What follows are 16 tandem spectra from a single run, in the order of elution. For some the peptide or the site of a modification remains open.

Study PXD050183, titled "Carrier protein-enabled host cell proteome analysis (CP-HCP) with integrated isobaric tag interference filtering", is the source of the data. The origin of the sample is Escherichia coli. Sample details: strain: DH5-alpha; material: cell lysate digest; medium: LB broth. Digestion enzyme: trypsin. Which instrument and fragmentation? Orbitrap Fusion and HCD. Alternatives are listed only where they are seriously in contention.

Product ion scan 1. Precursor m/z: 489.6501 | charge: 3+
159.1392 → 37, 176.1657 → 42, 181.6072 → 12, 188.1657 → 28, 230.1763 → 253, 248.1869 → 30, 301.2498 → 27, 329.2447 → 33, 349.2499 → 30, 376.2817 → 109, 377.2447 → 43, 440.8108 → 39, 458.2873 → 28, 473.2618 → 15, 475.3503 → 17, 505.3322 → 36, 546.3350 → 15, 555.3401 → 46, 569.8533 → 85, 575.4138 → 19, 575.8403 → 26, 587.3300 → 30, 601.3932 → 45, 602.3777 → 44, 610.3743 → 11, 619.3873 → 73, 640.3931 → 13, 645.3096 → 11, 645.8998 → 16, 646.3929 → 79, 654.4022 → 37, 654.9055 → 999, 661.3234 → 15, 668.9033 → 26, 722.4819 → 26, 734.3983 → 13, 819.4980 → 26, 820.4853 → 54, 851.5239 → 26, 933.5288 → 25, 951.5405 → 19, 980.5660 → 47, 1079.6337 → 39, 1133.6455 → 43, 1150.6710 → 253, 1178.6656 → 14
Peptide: [TMT6plex]-VNSGFK[TMT6plex]K[TMT6plex], probability 40%
Precursor neutral mass: 1465.928 Da
Annotated peaks:
- 329.2447: b1
- 376.2817: y1
- 440.8108: y3++
- 546.3350: b6++
- 569.8533: y6++
- 587.3300: b4
- 734.3983: b5

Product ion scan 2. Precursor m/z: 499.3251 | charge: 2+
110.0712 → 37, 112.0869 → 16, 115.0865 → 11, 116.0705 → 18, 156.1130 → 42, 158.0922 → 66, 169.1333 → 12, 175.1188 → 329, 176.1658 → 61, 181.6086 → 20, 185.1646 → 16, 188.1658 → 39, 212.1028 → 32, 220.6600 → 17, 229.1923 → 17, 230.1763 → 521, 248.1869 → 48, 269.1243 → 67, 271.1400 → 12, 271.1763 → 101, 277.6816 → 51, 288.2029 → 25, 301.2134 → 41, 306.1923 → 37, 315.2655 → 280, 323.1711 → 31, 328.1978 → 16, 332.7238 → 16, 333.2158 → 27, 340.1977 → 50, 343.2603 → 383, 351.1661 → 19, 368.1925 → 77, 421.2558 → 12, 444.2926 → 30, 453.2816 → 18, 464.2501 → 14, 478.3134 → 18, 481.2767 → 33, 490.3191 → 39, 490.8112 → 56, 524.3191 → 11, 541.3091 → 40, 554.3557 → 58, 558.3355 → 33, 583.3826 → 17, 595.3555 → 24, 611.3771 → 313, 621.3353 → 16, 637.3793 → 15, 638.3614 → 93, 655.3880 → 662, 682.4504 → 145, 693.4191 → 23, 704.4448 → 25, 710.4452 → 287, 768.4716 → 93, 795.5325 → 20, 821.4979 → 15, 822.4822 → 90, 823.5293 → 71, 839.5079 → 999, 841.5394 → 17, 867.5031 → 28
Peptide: [TMT6plex]-LPNGVLR, probability 90%
Elemental formula: C42[13C]4H81N12[15N]O11 | Bonds covered: 6 of 6 | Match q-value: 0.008 | Precursor neutral mass: 996.636 Da
Annotated peaks:
- 112.0869: immonium R-NH3
- 158.0922: y1-NH3
- 175.1188: y1
- 212.1028: int. PN
- 269.1243: int. PNG
- 271.1400: int. NGV
- 271.1763: y2-NH3
- 288.2029: y2
- 328.1978: y6++
- 368.1925: int. PNGV
- 444.2926: y4
- 481.2767: int. PNGVL
- 490.3191: prec-H2O++
- 490.8112: prec-NH3++
- 541.3091: y5-NH3
- 558.3355: y5
- 611.3771: b4
- 638.3614: y6-NH3
- 655.3880: y6
- 693.4191: b5-NH3
- 710.4452: b5
- 795.5325: a6
- 823.5293: b6

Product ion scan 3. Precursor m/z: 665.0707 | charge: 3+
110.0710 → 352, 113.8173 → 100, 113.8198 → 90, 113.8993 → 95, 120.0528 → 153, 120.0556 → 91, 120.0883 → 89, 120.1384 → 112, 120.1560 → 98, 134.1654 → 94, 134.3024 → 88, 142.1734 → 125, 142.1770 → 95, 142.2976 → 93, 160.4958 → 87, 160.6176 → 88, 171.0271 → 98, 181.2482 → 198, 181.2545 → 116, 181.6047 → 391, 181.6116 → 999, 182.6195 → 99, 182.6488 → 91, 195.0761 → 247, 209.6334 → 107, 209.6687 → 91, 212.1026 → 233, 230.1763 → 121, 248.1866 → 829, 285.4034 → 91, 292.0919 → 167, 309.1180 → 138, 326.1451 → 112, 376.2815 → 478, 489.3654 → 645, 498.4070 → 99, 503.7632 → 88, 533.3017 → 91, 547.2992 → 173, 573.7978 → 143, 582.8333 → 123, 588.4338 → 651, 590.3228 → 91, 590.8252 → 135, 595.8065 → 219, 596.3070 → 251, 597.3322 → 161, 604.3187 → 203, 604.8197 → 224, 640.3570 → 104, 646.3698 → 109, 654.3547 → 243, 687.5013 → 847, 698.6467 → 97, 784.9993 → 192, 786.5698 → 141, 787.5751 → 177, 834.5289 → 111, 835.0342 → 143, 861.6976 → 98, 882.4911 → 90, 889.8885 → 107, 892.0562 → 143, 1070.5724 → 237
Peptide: [TMT6plex]-NPNVTSVEHVVVLK[TMT6plex], probability 80%
Precursor neutral mass: 1992.190 Da
Annotated peaks:
- 110.0710: immonium H
- 376.2815: y1
- 489.3654: y2
- 588.4338: y3
- 595.8065: b9-NH3++
- 596.3070: b9-NH3++ M+1
- 604.3187: b9++
- 604.8197: b9++ M+1
- 687.5013: y4
- 786.5698: y5
- 1070.5724: b8

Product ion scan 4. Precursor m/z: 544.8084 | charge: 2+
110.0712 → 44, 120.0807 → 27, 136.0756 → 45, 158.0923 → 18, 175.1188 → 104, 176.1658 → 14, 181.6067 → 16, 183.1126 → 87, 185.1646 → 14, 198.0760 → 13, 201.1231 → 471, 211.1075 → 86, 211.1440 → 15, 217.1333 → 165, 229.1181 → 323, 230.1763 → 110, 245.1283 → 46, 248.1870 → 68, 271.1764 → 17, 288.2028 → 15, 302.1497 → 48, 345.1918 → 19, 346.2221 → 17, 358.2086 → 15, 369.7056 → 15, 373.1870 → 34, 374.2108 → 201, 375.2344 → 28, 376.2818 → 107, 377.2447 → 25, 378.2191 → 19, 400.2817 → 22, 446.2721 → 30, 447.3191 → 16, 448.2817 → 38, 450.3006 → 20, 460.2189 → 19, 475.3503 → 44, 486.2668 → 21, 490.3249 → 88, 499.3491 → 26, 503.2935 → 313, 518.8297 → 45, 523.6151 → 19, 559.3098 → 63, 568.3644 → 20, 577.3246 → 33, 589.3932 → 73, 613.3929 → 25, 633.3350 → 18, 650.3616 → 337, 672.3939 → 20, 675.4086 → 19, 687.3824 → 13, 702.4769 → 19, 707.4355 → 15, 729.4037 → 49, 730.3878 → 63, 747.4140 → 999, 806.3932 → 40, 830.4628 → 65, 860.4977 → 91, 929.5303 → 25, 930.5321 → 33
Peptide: unknown
Precursor neutral mass: 1087.602 Da

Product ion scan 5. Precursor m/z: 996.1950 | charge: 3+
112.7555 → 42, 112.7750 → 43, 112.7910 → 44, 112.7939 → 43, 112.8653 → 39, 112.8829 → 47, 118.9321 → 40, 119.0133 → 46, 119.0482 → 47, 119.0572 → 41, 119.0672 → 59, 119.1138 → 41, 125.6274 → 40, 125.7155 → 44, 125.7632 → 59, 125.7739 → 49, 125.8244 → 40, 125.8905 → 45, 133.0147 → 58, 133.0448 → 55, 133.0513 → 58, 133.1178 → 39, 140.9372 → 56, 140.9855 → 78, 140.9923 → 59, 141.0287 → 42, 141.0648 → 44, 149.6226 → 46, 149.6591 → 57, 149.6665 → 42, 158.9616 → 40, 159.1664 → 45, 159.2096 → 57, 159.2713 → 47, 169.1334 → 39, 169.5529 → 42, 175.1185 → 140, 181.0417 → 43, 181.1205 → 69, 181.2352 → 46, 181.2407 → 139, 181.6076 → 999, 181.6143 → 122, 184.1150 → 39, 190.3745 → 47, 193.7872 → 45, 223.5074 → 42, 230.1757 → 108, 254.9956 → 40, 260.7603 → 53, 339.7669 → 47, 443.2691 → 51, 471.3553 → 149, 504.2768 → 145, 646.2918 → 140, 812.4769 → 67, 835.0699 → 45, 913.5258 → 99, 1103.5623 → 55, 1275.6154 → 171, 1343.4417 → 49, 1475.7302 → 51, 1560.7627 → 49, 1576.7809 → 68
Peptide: none found
Precursor neutral mass: 2985.563 Da

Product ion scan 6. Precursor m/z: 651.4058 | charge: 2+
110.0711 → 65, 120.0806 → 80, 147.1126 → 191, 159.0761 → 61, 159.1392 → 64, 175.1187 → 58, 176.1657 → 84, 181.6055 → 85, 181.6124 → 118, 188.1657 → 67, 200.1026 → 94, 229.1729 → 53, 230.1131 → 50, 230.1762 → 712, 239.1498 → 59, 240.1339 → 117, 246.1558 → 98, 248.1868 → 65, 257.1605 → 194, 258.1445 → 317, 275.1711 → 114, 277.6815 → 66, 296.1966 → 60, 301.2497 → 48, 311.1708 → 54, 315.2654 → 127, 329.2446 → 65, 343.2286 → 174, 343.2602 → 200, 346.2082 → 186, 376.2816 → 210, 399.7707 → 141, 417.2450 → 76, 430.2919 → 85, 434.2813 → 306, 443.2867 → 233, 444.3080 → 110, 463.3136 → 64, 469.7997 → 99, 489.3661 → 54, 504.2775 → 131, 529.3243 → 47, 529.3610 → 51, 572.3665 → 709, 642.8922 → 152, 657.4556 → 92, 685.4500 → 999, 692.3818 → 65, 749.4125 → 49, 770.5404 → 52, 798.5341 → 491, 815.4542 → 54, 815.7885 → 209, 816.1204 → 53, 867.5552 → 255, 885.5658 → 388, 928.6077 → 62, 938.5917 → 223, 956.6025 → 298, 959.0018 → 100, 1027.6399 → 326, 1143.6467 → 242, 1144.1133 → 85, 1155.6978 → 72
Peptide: no reliable match
Precursor neutral mass: 1300.797 Da

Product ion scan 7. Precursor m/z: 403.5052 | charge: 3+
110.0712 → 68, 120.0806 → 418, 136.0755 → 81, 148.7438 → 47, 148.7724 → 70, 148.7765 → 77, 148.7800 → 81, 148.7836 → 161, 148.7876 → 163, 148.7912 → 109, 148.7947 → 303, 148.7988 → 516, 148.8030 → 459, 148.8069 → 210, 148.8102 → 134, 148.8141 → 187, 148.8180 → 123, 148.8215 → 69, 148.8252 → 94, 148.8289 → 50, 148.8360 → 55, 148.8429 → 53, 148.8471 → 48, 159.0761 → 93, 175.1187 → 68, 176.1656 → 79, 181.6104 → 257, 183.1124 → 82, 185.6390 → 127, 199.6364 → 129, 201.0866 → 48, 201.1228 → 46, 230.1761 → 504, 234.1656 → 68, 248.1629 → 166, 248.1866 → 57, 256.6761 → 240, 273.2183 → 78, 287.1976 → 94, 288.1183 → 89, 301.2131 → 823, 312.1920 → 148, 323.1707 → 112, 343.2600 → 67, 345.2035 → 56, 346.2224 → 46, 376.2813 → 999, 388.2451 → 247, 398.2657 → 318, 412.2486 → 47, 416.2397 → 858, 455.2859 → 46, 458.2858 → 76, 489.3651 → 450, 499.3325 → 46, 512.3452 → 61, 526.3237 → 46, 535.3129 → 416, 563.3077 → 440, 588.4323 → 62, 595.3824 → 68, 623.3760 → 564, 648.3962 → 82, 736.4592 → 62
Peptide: unidentified
Precursor neutral mass: 1207.494 Da

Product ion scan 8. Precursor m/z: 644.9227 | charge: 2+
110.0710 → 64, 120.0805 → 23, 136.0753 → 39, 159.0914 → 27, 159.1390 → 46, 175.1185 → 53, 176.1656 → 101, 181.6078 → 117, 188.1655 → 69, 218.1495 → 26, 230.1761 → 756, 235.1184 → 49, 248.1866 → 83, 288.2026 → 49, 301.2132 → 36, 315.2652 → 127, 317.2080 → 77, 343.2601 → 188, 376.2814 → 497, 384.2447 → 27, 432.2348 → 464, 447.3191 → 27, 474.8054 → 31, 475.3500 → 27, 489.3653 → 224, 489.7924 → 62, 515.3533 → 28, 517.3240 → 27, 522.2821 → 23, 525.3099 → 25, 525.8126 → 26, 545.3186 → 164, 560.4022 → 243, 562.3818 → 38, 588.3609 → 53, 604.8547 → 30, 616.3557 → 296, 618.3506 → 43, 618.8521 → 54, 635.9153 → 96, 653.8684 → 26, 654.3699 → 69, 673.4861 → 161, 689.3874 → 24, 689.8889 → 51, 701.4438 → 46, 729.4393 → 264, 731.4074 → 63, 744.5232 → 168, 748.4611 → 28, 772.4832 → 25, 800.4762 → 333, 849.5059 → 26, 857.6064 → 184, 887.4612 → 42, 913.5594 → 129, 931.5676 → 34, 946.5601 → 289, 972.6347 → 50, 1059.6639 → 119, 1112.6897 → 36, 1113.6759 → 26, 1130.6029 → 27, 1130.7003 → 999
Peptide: [TMT6plex]-SDLALALK[TMT6plex], probability 95%
Elemental formula: C53[13C]8H107N11[15N]2O16 | Bonds covered: 7 of 7 | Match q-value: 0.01 | Precursor neutral mass: 1287.831 Da
Annotated peaks:
- 317.2080: b1
- 376.2814: y1
- 432.2348: b2
- 489.3653: y2
- 517.3240: a3
- 545.3186: b3
- 560.4022: y3
- 588.3609: a4
- 616.3557: b4
- 635.9153: prec-H2O++
- 673.4861: y4
- 701.4438: a5
- 729.4393: b5
- 744.5232: y5
- 772.4832: a6
- 800.4762: b6
- 857.6064: y6
- 913.5594: b7
- 972.6347: y7

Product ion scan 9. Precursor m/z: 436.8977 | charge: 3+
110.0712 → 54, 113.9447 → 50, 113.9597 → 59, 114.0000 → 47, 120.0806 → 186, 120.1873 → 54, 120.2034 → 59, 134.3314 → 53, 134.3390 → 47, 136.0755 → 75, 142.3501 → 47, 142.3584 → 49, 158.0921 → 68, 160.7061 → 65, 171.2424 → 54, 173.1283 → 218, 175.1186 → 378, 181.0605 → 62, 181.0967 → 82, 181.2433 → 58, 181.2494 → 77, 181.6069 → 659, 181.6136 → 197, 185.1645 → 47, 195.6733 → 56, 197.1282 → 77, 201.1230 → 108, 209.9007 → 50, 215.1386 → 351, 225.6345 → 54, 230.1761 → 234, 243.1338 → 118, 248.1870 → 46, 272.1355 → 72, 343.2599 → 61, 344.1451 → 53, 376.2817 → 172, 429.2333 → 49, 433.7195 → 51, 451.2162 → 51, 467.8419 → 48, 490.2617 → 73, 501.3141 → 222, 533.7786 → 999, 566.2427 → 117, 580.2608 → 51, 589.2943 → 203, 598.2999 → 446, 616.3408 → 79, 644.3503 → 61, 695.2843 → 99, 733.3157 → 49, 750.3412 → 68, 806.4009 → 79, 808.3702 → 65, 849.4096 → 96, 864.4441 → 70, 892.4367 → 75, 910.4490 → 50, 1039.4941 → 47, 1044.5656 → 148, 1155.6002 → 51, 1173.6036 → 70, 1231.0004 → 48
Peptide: unidentified
Precursor neutral mass: 1307.671 Da

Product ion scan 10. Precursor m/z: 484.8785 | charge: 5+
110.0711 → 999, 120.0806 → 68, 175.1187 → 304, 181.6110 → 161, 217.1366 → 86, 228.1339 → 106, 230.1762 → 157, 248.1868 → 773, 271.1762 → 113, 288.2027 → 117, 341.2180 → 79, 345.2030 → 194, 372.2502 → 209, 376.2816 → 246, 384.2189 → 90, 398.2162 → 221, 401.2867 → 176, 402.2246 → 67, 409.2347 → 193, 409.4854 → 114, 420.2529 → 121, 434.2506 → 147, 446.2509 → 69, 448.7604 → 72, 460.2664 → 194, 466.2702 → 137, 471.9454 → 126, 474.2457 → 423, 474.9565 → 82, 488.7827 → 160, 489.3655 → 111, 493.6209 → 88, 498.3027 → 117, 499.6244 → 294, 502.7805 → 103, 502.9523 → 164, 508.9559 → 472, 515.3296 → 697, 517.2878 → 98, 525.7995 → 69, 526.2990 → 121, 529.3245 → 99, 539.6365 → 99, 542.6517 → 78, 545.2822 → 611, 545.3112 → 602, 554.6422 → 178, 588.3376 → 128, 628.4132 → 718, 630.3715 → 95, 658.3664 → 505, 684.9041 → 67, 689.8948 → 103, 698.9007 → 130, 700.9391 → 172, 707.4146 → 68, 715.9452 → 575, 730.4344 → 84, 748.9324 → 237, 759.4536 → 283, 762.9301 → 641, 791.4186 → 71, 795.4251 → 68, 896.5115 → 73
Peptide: not identified
Precursor neutral mass: 2419.356 Da

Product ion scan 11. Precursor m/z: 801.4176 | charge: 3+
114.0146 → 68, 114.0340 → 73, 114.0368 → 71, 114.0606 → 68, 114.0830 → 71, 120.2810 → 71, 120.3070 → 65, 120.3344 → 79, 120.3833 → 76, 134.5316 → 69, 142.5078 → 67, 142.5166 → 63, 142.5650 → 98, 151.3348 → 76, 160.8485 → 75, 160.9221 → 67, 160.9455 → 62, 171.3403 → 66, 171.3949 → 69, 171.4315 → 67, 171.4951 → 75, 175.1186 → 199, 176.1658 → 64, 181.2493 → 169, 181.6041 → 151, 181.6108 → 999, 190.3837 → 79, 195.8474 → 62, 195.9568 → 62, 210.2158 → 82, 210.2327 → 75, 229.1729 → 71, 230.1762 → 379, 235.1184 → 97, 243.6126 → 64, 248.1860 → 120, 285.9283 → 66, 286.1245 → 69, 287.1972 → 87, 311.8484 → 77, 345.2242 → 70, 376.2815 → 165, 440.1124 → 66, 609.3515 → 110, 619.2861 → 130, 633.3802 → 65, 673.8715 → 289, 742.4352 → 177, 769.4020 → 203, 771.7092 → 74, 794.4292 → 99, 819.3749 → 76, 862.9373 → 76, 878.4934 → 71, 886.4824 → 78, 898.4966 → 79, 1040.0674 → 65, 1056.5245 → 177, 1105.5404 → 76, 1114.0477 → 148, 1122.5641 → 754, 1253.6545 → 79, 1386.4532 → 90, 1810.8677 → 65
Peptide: [TMT6plex]-GFSATTFDELQK[TMT6plex]PMSER, probability 60%
Precursor neutral mass: 2401.231 Da
Annotated peaks:
- 175.1186: y1
- 287.1972: b1
- 609.3515: y8++
- 619.2861: y5
- 673.8715: y9++
- 794.4292: b6
- 1056.5245: b8

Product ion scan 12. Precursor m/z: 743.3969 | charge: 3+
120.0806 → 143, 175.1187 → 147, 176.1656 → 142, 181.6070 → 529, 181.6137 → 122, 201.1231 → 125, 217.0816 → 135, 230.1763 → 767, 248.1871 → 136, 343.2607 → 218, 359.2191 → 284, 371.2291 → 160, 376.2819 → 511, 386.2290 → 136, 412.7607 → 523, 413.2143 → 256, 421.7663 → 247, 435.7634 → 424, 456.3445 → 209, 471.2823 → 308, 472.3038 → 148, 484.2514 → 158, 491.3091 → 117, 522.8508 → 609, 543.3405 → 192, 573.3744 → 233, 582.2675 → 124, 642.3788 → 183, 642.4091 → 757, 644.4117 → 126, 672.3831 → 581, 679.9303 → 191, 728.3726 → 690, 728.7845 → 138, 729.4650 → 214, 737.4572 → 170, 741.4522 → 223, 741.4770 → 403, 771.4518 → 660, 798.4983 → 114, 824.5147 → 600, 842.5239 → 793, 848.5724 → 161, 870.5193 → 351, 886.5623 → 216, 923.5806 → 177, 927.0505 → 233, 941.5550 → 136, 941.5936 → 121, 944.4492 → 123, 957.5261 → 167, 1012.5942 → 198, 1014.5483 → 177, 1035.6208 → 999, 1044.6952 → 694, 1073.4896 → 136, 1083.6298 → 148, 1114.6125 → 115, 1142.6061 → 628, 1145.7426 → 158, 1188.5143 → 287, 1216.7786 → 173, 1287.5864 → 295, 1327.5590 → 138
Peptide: unassigned
Precursor neutral mass: 2227.169 Da

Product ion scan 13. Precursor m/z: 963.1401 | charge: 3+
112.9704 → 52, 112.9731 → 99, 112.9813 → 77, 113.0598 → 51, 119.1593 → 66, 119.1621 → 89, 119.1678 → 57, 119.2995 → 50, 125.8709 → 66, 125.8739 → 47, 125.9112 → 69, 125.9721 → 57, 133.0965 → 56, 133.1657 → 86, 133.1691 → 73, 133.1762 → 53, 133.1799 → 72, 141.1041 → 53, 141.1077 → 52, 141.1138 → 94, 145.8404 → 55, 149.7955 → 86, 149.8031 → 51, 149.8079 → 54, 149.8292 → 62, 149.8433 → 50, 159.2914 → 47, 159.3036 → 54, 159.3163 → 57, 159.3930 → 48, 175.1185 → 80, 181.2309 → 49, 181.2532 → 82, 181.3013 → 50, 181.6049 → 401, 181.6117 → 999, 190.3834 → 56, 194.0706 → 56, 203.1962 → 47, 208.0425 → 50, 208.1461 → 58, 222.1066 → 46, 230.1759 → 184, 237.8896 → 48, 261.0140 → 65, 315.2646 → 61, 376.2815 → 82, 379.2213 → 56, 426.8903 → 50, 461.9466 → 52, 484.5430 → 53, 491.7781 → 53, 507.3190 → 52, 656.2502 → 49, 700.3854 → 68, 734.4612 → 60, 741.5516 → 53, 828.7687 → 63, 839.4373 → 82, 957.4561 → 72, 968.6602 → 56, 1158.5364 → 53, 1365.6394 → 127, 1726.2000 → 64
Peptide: no confident match
Precursor neutral mass: 2886.398 Da

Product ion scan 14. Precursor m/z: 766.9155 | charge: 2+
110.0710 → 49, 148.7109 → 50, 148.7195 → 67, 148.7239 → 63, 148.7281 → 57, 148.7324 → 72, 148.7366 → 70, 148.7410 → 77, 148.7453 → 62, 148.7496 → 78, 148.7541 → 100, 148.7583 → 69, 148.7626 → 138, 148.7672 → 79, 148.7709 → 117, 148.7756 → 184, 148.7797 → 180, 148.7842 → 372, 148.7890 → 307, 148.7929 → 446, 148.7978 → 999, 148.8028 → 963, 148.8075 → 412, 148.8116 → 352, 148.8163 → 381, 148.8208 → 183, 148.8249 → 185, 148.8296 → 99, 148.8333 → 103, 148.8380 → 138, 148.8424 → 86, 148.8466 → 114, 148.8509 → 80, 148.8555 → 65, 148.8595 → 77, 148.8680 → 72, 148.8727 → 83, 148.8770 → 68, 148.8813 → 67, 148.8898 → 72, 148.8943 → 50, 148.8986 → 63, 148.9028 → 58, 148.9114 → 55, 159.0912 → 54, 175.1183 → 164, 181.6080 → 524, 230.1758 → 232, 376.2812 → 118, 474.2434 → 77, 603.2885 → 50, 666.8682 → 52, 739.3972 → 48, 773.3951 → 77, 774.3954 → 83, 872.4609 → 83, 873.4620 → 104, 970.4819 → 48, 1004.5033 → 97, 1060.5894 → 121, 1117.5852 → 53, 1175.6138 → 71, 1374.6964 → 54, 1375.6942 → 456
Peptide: not identified
Precursor neutral mass: 1531.816 Da

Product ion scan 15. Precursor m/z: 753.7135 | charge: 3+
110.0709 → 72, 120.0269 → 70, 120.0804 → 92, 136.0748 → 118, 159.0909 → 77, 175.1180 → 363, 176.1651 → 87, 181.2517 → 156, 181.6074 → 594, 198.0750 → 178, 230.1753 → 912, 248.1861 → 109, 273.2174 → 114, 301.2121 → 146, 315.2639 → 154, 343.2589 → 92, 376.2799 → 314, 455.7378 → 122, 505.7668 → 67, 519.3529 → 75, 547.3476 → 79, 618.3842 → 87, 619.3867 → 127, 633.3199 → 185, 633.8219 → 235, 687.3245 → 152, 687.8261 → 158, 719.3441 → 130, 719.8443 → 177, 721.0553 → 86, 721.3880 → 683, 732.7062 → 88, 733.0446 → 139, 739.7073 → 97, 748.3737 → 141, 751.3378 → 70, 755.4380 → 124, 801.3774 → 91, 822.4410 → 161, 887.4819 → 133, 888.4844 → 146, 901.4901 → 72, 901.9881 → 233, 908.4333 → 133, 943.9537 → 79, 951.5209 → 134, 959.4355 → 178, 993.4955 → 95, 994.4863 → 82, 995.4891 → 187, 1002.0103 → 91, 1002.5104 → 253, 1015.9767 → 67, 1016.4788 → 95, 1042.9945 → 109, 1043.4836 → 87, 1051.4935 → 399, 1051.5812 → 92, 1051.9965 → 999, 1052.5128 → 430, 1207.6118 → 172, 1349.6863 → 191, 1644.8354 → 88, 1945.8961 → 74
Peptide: unidentified
Precursor neutral mass: 2258.119 Da

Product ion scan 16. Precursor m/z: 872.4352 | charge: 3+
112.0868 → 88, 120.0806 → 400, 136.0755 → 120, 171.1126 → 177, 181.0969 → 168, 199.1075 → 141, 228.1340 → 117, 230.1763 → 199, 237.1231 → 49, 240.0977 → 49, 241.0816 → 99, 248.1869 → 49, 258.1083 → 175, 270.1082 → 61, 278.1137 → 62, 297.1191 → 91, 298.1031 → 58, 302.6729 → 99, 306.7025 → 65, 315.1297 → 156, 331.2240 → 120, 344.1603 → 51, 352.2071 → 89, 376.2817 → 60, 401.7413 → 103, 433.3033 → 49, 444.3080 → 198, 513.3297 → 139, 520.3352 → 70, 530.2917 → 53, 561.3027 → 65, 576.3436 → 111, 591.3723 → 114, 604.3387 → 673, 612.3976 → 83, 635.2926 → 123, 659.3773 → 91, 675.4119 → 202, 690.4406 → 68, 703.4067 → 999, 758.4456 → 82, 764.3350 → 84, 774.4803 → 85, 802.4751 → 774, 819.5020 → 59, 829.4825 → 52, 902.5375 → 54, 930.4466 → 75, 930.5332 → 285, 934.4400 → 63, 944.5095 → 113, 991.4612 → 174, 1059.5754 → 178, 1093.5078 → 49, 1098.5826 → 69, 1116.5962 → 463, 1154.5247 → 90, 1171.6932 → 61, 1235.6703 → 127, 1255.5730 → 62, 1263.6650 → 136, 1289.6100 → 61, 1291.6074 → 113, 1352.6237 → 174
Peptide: unassigned
Precursor neutral mass: 2614.284 Da